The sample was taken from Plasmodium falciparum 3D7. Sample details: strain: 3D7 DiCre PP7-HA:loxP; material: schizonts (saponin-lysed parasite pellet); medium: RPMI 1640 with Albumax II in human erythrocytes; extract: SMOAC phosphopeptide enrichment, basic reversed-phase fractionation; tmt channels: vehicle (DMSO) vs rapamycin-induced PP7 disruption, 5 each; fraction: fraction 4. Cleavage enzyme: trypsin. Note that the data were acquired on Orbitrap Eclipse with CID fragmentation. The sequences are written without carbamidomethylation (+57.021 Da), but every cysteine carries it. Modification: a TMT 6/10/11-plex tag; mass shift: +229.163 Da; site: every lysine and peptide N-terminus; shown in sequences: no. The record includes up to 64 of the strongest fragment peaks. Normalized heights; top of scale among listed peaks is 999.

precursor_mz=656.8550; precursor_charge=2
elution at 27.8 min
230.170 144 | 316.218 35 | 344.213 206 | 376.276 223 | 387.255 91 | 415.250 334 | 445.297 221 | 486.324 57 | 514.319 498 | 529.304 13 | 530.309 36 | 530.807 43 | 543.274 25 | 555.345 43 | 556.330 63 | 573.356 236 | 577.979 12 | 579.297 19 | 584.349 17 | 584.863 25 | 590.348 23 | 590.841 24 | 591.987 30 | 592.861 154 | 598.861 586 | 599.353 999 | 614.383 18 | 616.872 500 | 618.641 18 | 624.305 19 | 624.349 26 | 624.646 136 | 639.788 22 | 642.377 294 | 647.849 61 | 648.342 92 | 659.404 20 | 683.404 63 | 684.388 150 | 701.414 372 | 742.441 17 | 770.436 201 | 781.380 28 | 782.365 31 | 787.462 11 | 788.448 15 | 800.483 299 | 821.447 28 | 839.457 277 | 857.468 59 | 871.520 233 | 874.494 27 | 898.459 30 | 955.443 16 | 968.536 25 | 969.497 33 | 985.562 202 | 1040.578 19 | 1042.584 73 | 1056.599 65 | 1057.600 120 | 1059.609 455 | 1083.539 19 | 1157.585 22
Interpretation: NAVQQS[Phospho]K (99%)
Mods: phosphorylation on S6
Calculated monoisotopic mass: 1311.6954 Da
Precursor mass error: +0.1 ppm
Matched intensity: 49%
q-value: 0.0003
Protein's organism: Plasmodium falciparum
Precursor neutral mass: 1311.695 Da
Order taken from the database: none
Fragment matches:
230.17	intact tag
316.22	a1+
344.21	b1+
376.28	y1+
387.26	a2+
415.25	b2+
445.30	y2-H3PO4+
486.32	a3+
514.32	b3+
543.27	y2+
573.36	y3-H3PO4+
614.38	a4+
642.38	b4+
647.85	parent-H2O++
648.34	parent-NH3++
701.41	y4-H3PO4+
742.44	a5+
770.44	b5+
781.38	y4-H2O+
782.37	y4-NH3+
800.48	y5-H3PO4+
839.46	b6-H3PO4+
871.52	y6-H3PO4+
898.46	y5+
969.50	y6+